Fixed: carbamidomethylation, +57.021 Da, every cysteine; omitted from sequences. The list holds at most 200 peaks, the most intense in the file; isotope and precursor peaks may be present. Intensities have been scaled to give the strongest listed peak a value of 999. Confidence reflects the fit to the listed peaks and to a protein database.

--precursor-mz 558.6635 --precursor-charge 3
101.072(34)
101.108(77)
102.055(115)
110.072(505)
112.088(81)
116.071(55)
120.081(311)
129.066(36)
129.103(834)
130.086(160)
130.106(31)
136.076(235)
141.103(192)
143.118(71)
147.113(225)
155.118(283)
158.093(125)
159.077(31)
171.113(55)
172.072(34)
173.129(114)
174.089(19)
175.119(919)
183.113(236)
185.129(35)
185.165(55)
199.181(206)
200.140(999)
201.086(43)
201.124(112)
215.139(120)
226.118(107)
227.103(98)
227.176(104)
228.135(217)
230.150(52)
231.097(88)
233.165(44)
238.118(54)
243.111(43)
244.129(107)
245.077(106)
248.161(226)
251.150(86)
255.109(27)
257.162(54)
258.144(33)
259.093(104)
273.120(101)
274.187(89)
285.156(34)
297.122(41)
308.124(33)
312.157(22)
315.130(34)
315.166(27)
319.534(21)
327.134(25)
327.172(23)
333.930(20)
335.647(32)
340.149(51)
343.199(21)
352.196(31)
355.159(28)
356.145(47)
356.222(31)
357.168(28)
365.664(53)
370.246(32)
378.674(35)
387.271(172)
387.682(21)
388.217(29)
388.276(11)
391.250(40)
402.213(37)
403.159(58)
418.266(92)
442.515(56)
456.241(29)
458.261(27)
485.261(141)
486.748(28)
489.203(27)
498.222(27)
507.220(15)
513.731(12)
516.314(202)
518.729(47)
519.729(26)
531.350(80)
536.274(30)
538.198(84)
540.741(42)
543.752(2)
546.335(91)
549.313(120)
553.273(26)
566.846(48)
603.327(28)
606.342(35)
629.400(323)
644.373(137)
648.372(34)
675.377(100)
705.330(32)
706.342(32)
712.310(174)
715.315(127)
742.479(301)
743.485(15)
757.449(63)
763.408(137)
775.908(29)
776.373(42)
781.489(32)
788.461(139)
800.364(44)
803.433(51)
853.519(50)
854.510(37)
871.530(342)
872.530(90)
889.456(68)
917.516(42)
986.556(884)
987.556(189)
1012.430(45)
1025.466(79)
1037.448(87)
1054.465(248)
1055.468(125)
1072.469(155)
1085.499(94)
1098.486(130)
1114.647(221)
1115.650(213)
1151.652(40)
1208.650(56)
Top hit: NINSLHTIHLIGITK
Assignment confidence: 99%
Precursor mass error: +3.7 ppm | Backbone bonds with an ion: 7 of 14 | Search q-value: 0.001 | Observed mass: 1672.969 Da
Assignments: 147.113 (y(1)); 248.161 (y(2)); 418.266 (y(4)); 531.350 (y(5)); 781.489 (y(7)); 391.250 (y(7)^2); 566.846 (y(10)^2); 228.135 (b(2)); 129.103 (y(1)-H2O); 130.086 (y(1)-NH3); 230.150 (y(2)-H2O); 116.071 (y(2)-NH3^2); 201.124 (y(4)-NH3^2); 648.372 (b(12)-H2O^2); 200.140 (a(2)); 315.166 (int INS); 352.196 (int LHT); 101.108 (immonium K); 110.072 (immonium H); 130.106 (y(1)-H2O iso1)
Probably mixed in: KDELLELVR (2+, m/z 557.83): 175.119 (y(1)); 244.129 (b(2)); 274.187 (y(2)); 387.271 (y(3)); 516.314 (y(4)); 629.400 (y(5)); 742.479 (y(6)); 871.530 (y(7)); 986.556 (y(8))

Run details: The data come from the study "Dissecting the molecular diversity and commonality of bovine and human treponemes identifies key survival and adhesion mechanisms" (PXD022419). The digestion used trypsin. The mass spectrometer used for acquisition was Q Exactive.